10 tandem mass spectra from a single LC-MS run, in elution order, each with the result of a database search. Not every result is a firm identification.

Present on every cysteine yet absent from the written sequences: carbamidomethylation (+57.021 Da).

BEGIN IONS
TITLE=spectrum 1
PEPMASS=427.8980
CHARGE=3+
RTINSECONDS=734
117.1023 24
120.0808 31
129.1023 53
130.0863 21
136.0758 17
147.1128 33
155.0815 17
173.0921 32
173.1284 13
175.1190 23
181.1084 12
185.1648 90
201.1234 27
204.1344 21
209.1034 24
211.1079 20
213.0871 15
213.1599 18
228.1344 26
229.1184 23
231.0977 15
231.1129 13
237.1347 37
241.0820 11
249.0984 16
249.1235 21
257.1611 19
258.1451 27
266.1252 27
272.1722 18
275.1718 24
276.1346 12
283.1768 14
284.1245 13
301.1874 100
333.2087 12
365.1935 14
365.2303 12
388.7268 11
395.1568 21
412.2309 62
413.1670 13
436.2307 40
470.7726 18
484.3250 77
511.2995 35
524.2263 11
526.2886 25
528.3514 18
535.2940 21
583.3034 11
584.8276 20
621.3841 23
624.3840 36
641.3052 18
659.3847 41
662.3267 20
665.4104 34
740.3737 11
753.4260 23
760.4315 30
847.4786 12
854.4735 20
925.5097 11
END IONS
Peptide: VQEATELVHQK (confident)
Ions assigned: 147.11 = y1, 275.17 = y2, 412.23 = y3, 511.30 = y4, 624.38 = y5, 753.43 = y6, 854.47 = y7, 925.51 = y8, 228.13 = b2, 129.10 = y1-H2O, 130.09 = y1-NH3, 257.16 = y2-H2O, 258.15 = y2-NH3, 211.11 = b2-NH3, 365.19 = int. VHQ
Further peaks fit a co-eluting peptide: HALNPEHPVLR [z=3] - 175.12 = y1, 209.10 = b2, 436.23 = b4, 484.33 = y4, 621.38 = y5, 662.33 = b6, 847.48 = y7

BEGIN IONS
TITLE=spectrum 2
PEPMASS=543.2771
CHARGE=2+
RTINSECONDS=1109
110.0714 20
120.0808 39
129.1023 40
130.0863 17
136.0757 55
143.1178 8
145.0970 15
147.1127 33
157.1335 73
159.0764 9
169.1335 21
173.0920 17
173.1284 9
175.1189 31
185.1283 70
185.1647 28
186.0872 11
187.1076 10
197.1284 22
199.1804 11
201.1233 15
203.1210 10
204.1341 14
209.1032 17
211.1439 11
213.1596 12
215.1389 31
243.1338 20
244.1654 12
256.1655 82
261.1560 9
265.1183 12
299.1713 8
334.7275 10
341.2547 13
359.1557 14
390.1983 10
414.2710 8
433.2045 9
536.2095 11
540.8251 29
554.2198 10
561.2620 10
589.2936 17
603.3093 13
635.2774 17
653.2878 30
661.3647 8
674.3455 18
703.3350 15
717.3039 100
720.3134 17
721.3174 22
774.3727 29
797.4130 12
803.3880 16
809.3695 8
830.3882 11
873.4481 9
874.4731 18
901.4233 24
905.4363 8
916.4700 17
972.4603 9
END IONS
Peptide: LAALPDDEGGK (confident)
Ions assigned: 147.11 = y1, 204.13 = y2, 261.16 = y3, 390.20 = y4, 717.30 = y7, 359.16 = y7++, 830.39 = y8, 901.42 = y9, 972.46 = y10, 185.13 = b2, 256.17 = b3, 129.10 = y1-H2O, 130.09 = y1-NH3, 187.11 = y2-NH3, 157.13 = a2

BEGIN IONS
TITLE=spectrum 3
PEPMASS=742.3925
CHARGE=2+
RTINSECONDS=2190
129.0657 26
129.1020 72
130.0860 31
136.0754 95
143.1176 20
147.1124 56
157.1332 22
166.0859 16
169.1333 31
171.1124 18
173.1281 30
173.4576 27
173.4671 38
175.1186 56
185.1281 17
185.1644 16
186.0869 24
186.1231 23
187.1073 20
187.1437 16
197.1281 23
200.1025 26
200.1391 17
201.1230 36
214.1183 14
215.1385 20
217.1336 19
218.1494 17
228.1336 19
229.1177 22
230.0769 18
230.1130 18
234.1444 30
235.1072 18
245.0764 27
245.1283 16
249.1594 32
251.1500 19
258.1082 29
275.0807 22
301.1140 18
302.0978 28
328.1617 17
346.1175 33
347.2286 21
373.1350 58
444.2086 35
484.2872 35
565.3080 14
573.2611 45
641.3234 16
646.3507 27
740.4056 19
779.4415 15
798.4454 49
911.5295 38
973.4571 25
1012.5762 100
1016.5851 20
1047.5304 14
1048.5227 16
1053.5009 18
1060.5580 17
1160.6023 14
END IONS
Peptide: AGEDVTLSNLHLSK (confident)
Ions assigned: 147.11 = y1, 234.14 = y2, 347.23 = y3, 484.29 = y4, 798.45 = y7, 911.53 = y8, 1012.58 = y9, 129.07 = b2, 258.11 = b3, 373.14 = b4, 129.10 = y1-H2O, 130.09 = y1-NH3, 230.11 = a3, 302.10 = int. GED

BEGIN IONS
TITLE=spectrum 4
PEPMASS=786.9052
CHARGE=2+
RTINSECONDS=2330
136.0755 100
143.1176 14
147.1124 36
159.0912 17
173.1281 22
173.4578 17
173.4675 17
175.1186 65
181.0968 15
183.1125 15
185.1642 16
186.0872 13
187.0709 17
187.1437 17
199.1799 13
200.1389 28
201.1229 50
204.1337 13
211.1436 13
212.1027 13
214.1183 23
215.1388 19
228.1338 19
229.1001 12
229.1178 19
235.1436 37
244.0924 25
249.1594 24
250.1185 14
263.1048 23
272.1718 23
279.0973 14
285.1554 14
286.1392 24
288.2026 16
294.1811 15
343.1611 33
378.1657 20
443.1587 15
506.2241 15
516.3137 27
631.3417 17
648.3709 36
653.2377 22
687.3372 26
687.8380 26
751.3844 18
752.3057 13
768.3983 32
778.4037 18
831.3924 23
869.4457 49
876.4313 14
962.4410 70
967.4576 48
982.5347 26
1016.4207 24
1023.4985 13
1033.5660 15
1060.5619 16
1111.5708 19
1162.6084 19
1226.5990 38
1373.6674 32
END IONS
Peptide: AKFDELTHDLVER (confident)
Ions assigned: 175.12 = y1, 516.31 = y4, 631.34 = y5, 768.40 = y6, 869.45 = y7, 982.53 = y8, 1111.57 = y9, 1226.60 = y10, 1373.67 = y11, 687.34 = y11++, 751.38 = y12++, 200.14 = b2, 183.11 = b2-NH3, 687.84 = y11++ M+1

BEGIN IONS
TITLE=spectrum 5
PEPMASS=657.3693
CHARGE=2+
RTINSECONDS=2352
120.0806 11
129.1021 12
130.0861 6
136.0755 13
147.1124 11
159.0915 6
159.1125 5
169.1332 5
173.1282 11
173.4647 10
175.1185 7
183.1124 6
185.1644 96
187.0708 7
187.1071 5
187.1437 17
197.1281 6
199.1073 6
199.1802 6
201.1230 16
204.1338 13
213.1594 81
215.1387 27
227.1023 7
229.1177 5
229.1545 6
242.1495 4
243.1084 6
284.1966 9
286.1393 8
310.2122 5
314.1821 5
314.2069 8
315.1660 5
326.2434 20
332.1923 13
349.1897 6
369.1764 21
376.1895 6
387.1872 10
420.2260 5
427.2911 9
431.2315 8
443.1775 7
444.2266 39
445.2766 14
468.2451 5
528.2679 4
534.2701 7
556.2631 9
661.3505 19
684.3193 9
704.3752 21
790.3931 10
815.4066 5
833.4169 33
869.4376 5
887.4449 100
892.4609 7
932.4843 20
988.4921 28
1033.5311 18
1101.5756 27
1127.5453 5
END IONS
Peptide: LVLTPESEIQGK (tentative) or LVLTPESELQGK (tentative)
Leucine and isoleucine cannot be told apart here.
Ions assigned for the first candidate: 147.11 = y1, 204.13 = y2, 332.19 = y3, 445.28 = y4, 661.35 = y6, 790.39 = y7, 887.44 = y8, 444.23 = y8++, 988.49 = y9, 1101.58 = y10, 213.16 = b2, 326.24 = b3, 427.29 = b4, 129.10 = y1-H2O, 130.09 = y1-NH3, 187.11 = y2-NH3, 314.18 = y3-H2O, 315.17 = y3-NH3, 387.19 = y7-NH3++, 869.44 = y8-H2O, 185.16 = a2, 187.14 = int. LT-CO, 197.13 = int. LT-H2O, 199.11 = int. TP, 215.14 = int. LT, 227.10 = int. PE, 242.15 = int. IQ, 314.21 = int. VLT, 443.18 = int. PESE, 556.26 = int. PESEI, 684.32 = int. PESEIQ

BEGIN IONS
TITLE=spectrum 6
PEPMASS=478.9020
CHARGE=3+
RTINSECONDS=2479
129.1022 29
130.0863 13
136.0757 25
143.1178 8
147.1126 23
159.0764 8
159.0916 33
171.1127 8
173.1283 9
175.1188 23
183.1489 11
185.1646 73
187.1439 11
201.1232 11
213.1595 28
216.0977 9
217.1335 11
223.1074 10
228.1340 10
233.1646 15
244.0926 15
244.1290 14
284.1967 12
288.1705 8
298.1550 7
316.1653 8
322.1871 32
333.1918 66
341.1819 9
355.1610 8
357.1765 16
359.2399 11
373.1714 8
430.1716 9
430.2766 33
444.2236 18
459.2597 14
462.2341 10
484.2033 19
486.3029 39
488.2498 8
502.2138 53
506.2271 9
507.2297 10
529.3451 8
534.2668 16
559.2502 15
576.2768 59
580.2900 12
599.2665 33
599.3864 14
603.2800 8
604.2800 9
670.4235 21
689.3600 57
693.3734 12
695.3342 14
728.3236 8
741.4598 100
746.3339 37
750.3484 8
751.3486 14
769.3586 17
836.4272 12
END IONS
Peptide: KDEEPFLNEWK (confident)
Ions assigned: 147.11 = y1, 333.19 = y2, 462.23 = y3, 576.28 = y4, 689.36 = y5, 836.43 = y6, 244.13 = b2, 373.17 = b3, 502.21 = b4, 599.27 = b5, 746.33 = b6, 129.10 = y1-H2O, 130.09 = y1-NH3, 316.17 = y2-NH3, 444.22 = y3-H2O, 223.11 = y3-NH3++, 559.25 = y4-NH3, 355.16 = b3-H2O, 484.20 = b4-H2O, 728.32 = b6-H2O, 357.18 = int. LNE, 430.17 = int. NEW, 159.09 = imm W

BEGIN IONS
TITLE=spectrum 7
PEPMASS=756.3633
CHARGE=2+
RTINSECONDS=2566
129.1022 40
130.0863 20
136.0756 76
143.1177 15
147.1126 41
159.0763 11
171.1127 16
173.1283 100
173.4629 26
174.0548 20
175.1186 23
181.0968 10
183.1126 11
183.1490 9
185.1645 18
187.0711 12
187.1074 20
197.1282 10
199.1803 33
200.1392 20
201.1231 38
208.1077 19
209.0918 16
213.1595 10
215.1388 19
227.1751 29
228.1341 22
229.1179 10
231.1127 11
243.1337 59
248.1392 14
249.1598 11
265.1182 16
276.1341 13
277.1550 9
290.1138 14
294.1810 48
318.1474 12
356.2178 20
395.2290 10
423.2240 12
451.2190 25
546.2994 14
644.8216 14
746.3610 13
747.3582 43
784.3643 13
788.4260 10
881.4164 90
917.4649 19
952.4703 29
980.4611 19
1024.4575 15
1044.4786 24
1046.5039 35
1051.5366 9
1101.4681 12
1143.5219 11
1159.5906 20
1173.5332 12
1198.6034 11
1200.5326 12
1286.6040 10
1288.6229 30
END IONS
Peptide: QPLEYPSCGSVFK (confident)
Ions assigned: 147.11 = y1, 294.18 = y2, 784.36 = y7, 881.42 = y8, 1044.48 = y9, 1286.60 = y11, 129.10 = y1-H2O, 130.09 = y1-NH3, 277.16 = y2-NH3, 208.11 = b2-H2O, 209.09 = b2-NH3, 451.22 = b4-NH3, 1101.47 = b10-H2O, 1200.53 = b11-H2O, 747.36 = prec-H2O++, 136.08 = imm Y

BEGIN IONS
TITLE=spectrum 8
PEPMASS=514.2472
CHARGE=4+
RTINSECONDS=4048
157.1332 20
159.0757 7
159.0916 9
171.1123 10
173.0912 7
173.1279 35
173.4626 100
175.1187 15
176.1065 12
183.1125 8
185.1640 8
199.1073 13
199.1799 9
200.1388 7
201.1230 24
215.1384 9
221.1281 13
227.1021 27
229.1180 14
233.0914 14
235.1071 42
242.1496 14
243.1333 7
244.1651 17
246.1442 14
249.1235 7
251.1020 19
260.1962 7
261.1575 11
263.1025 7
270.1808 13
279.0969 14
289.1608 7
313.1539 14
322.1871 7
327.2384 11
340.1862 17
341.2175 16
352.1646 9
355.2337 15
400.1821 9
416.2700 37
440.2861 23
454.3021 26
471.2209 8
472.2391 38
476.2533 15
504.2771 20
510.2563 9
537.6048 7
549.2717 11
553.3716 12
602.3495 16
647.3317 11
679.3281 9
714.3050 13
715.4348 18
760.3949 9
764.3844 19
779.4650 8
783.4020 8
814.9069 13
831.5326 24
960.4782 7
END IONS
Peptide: YDFTGIIM[+15.9949]HAEHLEAYK (fairly confident)
Ions assigned: 510.26 = y4, 760.39 = y6, 960.48 = y8, 549.27 = y9++, 679.33 = y11++, 764.38 = y13++, 814.91 = y14++, 279.10 = b2, 647.33 = y11-CH4SO++, 251.10 = a2

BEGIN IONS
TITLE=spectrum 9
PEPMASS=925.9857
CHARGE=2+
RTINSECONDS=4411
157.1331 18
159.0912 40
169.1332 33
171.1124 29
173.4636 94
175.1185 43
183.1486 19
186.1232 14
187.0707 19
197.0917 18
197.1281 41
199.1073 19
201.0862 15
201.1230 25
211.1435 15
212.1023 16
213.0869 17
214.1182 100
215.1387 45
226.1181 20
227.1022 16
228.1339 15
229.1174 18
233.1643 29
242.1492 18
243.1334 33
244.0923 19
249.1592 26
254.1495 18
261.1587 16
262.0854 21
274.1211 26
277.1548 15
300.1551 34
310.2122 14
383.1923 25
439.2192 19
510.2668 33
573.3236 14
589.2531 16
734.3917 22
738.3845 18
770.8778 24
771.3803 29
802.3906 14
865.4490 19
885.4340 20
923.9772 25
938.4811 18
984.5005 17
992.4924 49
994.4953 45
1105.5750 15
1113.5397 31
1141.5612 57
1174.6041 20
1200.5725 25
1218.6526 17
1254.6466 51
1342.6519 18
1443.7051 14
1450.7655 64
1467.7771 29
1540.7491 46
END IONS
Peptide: EGITPVLFENSTFLQR (confident)
Ions assigned: 175.12 = y1, 865.45 = y7, 994.50 = y8, 1141.56 = y9, 1254.65 = y10, 1450.77 = y12, 187.07 = b2, 300.16 = b3, 383.19 = b4-H2O, 310.21 = int. PVL

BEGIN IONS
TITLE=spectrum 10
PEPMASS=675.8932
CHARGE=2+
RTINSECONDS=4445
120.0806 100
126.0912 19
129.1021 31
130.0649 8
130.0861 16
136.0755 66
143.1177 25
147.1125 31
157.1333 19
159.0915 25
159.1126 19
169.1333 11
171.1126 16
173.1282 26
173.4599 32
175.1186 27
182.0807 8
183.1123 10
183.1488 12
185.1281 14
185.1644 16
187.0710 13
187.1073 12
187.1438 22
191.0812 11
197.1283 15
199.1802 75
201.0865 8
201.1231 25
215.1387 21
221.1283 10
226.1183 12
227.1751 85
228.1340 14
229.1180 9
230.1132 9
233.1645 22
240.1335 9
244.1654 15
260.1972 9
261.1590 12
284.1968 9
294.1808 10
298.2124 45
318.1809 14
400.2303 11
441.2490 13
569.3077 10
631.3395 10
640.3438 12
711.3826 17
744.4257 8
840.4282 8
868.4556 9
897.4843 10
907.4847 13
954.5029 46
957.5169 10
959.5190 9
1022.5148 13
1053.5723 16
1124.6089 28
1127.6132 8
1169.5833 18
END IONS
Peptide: ILAVGSVAAQFFK (confident)
Ions assigned: 147.11 = y1, 294.18 = y2, 441.25 = y3, 569.31 = y4, 640.34 = y5, 711.38 = y6, 897.48 = y8, 954.50 = y9, 1053.57 = y10, 1124.61 = y11, 227.18 = b2, 298.21 = b3, 129.10 = y1-H2O, 130.09 = y1-NH3, 199.18 = a2, 228.13 = int. AVG, 284.20 = int. LAV, 120.08 = imm F

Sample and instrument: Protease for the digest: trypsin. Peptides were fragmented with HCD and the spectra were recorded on Orbitrap Fusion.